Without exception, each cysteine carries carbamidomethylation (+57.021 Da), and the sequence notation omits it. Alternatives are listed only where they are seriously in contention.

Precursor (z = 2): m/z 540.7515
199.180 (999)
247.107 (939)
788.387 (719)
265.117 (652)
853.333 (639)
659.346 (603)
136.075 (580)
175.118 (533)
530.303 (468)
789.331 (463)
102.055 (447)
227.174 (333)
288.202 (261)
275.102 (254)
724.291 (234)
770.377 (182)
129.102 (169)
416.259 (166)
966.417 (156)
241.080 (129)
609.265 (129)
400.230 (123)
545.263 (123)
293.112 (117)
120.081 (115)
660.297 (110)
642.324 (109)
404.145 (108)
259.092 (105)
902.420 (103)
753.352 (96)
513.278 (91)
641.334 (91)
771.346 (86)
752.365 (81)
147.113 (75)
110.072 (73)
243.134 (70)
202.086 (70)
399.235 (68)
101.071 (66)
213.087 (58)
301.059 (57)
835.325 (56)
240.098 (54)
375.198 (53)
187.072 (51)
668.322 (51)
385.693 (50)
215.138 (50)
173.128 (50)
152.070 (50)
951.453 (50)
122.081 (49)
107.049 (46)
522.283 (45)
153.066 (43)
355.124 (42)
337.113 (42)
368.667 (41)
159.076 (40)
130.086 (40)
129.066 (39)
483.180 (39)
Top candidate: EYEENQLR
Estimated probability: 99%
Explained intensity: 49% | Protein's organism: Marchantia polymorpha | Precursor neutral mass: 1079.488 Da
Assignments: [(788.387, "y6"), (265.117, "a2"), (659.346, "y5"), (136.075, "immonium Y"), (175.118, "y1"), (530.303, "y4"), (102.055, "a1"), (288.202, "y2"), (275.102, "b2-H2O"), (770.377, "y6-H2O"), (416.259, "y3"), (241.080, "internal EE-H2O"), (293.112, "b2"), (642.324, "y5-NH3"), (404.145, "b3-H2O"), (259.092, "internal EE"), (513.278, "y4-NH3"), (641.334, "y5-H2O"), (399.235, "y3-NH3"), (101.071, "immonium Q"), (385.693, "y6-H2O^2+"), (951.453, "y7")]

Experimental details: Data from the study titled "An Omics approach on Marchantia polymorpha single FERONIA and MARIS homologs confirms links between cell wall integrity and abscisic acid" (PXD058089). This sample is of Marchantia polymorpha origin. Conditions of this sample: run type: fraction series; material: thallus with rhizoids; pooled conditions: Tak-1, Tak-2, Mpfer-1, Mpmri-1; extract: strong cation exchange fractionation; fraction: SCX fraction 5. Digest: trypsin. Acquired on Q Exactive Plus with HCD.